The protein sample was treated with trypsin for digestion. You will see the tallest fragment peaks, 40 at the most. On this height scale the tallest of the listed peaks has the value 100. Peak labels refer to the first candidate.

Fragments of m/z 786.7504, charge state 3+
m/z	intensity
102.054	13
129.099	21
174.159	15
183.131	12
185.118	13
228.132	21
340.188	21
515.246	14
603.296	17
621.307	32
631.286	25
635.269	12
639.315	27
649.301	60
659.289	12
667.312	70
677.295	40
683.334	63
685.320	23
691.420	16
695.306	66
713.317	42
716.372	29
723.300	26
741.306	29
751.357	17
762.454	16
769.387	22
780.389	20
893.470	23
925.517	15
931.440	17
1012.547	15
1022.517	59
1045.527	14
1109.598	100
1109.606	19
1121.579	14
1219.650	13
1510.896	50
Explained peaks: y6 (691.420), y7 +A (762.454), y8 +Y (925.517), y9 +S (1012.547), y10 +P (1109.598), b5 (515.246), b7 +PA (683.334), b8 +P (780.389), b9 +L (893.470), b10 +E (1022.517), b11 +V (1121.579), y11-H2O (1219.650), int PLE (340.188), imm E (102.054)
Peptide: TPSQTPAPLEVQPSYAFGQVLK 0.98
Elemental formula: C108H168N26O33
Mass error: +1.1 ppm
Intensity explained: 35%
Bonds covered: 11 of 21
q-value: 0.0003
Observed mass: 2357.229 Da
Residues whose order the peaks leave open: T1-T5, P6-A7, F17-K22